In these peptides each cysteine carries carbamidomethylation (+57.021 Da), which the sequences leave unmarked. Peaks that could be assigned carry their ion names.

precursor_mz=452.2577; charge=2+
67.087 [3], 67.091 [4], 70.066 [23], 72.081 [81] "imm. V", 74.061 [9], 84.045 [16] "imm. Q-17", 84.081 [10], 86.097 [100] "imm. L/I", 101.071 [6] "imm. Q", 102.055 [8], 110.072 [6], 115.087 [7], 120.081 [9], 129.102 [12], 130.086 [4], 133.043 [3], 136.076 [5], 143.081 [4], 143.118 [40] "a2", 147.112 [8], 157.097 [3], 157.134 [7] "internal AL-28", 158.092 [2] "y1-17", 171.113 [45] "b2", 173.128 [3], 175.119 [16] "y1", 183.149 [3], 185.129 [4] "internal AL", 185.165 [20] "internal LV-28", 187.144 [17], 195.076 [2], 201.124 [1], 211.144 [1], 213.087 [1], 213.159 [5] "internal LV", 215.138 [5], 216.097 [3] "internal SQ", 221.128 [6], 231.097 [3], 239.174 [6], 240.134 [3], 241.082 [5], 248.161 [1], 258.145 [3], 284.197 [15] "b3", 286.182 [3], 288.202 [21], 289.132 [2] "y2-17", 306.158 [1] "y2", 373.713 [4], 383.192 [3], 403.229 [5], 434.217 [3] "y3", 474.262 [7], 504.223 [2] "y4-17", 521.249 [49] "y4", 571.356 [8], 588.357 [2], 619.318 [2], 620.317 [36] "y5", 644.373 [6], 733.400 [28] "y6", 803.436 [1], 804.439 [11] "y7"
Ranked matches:
- VALVSQMR [99%]
Modifications: none
Chemical formula: C38H70N12O11S
Calculated monoisotopic mass: 902.5008 Da
Precursor mass error: +0.1 ppm
Intensity explained: 67%
Cleavages seen: 7 of 7
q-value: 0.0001
Order not fixed by the main ion series: none

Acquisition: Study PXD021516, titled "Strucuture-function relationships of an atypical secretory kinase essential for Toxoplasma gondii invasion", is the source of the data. Origin (species): Toxoplasma gondii GT1. RON4 immunoprecipitate run into SDS-PAGE gel, in-gel trypsin digestion, nanoLC (Easy nLC 1000, C18) on Q Exactive Plus Orbitrap. Digestion: trypsin. These spectra were measured on Q Exactive Plus.